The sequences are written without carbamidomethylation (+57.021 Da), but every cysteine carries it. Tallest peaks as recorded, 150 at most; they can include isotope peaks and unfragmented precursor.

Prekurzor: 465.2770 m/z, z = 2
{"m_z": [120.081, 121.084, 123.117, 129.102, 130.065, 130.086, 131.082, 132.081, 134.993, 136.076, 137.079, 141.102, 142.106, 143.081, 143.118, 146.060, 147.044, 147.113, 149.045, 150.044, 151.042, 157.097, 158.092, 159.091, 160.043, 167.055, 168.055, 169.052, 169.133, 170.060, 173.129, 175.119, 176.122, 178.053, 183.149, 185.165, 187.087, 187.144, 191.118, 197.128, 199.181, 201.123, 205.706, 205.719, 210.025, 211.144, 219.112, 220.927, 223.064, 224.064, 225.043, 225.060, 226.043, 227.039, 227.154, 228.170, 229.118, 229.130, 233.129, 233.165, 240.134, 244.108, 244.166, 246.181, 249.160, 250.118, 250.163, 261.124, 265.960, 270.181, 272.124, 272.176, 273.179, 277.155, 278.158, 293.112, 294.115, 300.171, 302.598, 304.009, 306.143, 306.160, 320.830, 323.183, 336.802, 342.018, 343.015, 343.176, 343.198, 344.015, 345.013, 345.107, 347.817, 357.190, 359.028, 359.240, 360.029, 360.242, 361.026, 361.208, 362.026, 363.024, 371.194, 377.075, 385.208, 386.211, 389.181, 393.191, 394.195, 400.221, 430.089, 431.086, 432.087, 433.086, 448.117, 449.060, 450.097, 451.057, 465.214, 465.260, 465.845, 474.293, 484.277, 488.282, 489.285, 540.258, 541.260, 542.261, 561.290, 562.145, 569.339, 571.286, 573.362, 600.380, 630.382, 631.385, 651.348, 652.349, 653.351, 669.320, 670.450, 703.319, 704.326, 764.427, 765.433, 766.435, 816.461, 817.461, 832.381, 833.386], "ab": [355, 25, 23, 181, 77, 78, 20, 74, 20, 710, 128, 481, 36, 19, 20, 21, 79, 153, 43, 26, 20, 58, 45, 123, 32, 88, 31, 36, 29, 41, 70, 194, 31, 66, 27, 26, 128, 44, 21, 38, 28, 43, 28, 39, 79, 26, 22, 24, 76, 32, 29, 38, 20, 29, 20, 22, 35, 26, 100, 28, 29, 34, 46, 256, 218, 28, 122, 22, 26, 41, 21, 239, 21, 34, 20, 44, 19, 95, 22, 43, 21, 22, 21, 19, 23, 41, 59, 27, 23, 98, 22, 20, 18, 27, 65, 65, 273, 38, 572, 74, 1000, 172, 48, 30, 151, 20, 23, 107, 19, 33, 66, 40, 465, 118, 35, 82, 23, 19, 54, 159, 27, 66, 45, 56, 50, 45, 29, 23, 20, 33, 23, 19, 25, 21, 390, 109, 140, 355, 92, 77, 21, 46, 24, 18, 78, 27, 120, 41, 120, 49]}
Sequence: LWGVIDVK
Conf.: 0.99
Also possible: none found
PTMs: none | Mass error: +1.3 ppm | Intensity explained: 18% | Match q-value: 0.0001 | Taxon: Homo sapiens | Stretches of unproven order: none
Interpreted peaks: 147.113 = y1, 246.181 = y2, 361.208 = y3, 474.293 = y4, 573.362 = y5, 630.382 = y6, 816.461 = y7, 300.171 = b2, 357.190 = b3, 569.339 = b5, 129.102 = y1-H2O, 130.086 = y1-NH3, 228.170 = y2-H2O, 343.198 = y3-H2O, 400.221 = y7-NH3^2+, 765.433 = b7-H2O, 272.176 = a2, 159.091 = immonium W, 273.179 = a2 13C, 631.385 = y6 13C, 766.435 = b7-H2O 13C, 817.461 = y7 13C
Probable second peptide in the scan: YLYEIAR, charge 2, m/z 464.25; its peaks: 175.119 = y1, 277.155 = b2, 359.240 = y3, 488.282 = y4, 651.348 = y5, 764.427 = y6

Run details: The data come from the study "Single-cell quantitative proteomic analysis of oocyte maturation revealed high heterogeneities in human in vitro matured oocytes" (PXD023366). Biological source: Homo sapiens. The sample: material: oocyte (single cell); time: germinal vesicle stage; treatment: none (immature). Digestion was done with trypsin. Acquired on Q Exactive HF with HCD.